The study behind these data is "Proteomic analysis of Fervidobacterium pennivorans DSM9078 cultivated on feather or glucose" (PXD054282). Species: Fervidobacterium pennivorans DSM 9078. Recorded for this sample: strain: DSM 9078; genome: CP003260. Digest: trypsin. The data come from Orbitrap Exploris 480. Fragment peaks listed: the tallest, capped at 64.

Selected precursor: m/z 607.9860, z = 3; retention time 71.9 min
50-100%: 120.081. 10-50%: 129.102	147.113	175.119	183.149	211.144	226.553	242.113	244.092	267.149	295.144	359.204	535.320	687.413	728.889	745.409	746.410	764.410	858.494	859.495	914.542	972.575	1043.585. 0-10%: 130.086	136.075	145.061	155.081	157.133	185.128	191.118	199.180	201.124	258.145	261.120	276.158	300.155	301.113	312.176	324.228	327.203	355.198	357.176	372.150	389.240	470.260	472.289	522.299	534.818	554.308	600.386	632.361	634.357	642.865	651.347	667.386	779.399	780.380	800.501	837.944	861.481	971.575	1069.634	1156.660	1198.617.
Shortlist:
* FFAGDQLENLSKLPSR [firm, 99%]
Mods: none | Chemical formula: C82H128N22O25 | Theoretical neutral mass: 1820.9421 Da | Error: -3.2 ppm | Protein: Large ribosomal subunit protein uL10 (rplJ, H9UF11) | Observed mass: 1820.936 Da
Assignments: 120.081 imm(F) | 175.119 y1 | 183.149 int(LP-CO) | 201.124 int(LS) | 211.144 int(LP) | 244.092 int(DQ) | 267.149 a2 | 295.144 b2 | 301.113 int(GDQ) | 357.176 int(DQL) | 359.204 y3 | 372.150 int(AGDQ) | 470.260 int(LENL) | 472.289 y4 | 522.299 y9²⁺ | 600.386 y5 | 634.357 y11-NH3²⁺ | 642.865 y11²⁺ | 687.413 y6 | 728.889 y13²⁺ | 764.410 y14²⁺ | 800.501 y7 | 837.944 y15²⁺ | 914.542 y8 | 1043.585 y9 | 1156.660 y10
Further peaks fit a co-eluting peptide: SGPLINEILEK (2+, m/z 606.84): 145.061 b2 | 147.113 y1 | 242.113 b3 | 276.158 y2 | 355.198 b4 | 389.240 y3 | 745.409 y6 | 858.494 y7 | 971.575 y8